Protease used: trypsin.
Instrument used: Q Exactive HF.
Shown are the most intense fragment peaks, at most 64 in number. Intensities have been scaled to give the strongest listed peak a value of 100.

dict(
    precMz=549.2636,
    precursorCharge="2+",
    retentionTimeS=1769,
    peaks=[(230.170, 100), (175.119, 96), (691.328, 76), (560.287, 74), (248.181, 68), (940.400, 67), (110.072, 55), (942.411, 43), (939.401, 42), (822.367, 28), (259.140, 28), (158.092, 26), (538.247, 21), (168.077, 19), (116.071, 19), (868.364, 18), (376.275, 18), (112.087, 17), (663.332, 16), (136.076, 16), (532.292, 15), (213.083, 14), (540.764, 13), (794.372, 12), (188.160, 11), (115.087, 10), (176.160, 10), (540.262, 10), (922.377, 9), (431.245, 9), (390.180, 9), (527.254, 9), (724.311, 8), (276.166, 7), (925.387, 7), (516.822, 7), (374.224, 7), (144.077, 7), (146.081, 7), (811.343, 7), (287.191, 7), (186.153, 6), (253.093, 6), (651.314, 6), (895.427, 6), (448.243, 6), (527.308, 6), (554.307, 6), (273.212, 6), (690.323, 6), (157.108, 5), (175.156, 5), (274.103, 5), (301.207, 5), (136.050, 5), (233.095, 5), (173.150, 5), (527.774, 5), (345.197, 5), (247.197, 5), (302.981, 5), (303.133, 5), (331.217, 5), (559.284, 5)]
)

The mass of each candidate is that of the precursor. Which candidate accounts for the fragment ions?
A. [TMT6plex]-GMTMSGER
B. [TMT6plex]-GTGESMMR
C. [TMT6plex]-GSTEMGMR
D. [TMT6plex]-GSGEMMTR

Answer: D

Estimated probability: 0.99
Assignments:
- 112.09: Imm-R-NH3
- 157.11: y1-H2O
- 158.09: y1-NH3
- 175.12: y1
- 230.17: whole tag
- 259.14: y2-NH3
- 274.10: int(SGE)
- 276.17: y2
- 287.19: b1
- 374.22: b2
- 390.18: y3-NH3
- 431.25: b3
- 532.29: a4
- 538.25: y4
- 540.26: parent-H2O++
- 540.76: parent-H2O++ isotope
- 560.29: b4
- 663.33: a5
- 691.33: b5
- 724.31: y6
- 794.37: a6
- 811.34: y7
- 822.37: b6